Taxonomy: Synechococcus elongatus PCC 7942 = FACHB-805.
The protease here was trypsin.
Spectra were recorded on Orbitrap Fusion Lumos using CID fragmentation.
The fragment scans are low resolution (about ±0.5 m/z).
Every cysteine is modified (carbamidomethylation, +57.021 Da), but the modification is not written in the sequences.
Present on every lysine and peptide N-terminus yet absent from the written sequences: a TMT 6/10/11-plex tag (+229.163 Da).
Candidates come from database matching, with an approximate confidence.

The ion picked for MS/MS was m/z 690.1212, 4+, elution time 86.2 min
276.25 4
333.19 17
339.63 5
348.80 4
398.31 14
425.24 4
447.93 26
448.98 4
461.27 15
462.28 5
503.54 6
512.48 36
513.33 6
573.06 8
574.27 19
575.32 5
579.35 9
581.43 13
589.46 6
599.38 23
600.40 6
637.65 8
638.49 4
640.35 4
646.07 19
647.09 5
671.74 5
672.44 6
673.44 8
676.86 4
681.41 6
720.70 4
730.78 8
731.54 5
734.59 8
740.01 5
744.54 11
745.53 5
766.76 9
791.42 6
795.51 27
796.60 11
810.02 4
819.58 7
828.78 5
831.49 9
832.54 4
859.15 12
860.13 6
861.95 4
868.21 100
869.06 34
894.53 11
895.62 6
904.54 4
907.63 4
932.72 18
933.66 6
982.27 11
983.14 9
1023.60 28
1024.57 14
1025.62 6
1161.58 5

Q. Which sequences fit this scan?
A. QGPSPVVEPGITSGDYLSGLLQGTR
Conf.: 99%
Close rivals: nothing close

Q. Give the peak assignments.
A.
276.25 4 y2
333.19 17 y3
339.63 5 n/a
348.80 4 n/a
398.31 14 b2-17 or b6^2+
425.24 4 n/a
447.93 26 b7^2+
448.98 4 n/a
461.27 15 y4
462.28 5 y4 M+1
503.54 6 n/a
512.48 36 b3 or b8^2+
513.33 6 n/a
573.06 8 n/a
574.27 19 y5
575.32 5 y5 M+1
579.35 9 n/a
581.43 13 b4-18
589.46 6 n/a
599.38 23 b4
600.40 6 b4 M+1
637.65 8 n/a
638.49 4 n/a
640.35 4 y12^2+
646.07 19 b11^2+
647.09 5 n/a
671.74 5 n/a
672.44 6 n/a
673.44 8 n/a
676.86 4 n/a
681.41 6 n/a
720.70 4 n/a
730.78 8 n/a
731.54 5 n/a
734.59 8 y14^2+
740.01 5 b13^2+
744.54 11 y7
745.53 5 y7 M+1
766.76 9 n/a
791.42 6 n/a
795.51 27 b6
796.60 11 b6 M+1
810.02 4 n/a
819.58 7 y16^2+
828.78 5 n/a
831.49 9 y8
832.54 4 y8 M+1
859.15 12 y17-18^2+
860.13 6 n/a
861.95 4 n/a
868.21 100 y17^2+
869.06 34 n/a
894.53 11 b7
895.62 6 b7 M+1
904.54 4 n/a
907.63 4 b16^2+
932.72 18 y18^2+
933.66 6 n/a
982.27 11 y19^2+
983.14 9 n/a
1023.60 28 b8
1024.57 14 b8 M+1
1025.62 6 n/a
1161.58 5 n/a